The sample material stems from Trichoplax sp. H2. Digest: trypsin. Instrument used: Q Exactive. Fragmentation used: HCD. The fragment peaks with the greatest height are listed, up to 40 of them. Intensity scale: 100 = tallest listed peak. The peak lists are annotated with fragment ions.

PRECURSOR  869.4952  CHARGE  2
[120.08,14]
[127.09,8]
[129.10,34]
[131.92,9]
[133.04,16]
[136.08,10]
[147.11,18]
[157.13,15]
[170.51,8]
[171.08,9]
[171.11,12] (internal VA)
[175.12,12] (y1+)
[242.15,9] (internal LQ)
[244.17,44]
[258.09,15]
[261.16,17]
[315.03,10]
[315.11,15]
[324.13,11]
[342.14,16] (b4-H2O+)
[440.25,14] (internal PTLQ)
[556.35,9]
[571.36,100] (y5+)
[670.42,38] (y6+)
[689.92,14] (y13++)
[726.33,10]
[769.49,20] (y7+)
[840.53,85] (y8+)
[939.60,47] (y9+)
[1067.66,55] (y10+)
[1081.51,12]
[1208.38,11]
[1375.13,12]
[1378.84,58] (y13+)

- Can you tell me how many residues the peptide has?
  17 amino acid residues.

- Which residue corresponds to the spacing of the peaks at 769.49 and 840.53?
  Gap 71.04: alanine (A), residue mass 71.04.

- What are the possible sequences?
  GNTSPTLQVAVVPIVSR, probability 0.99

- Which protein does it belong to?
  Peptidase S1 domain-containing protein (TRIADDRAFT_26286, B3RZF9, Trichoplax adhaerens), residues 148 to 164.

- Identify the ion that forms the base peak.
  The peak at m/z 571.36 is y5+: the last 5 residues (PIVSR), charge 1+.

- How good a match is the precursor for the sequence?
  The m/z calculates to 869.4965, so the error is -1.5 ppm.

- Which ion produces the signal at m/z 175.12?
  m/z 175.12: y1+, the last residue (R), charge 1+.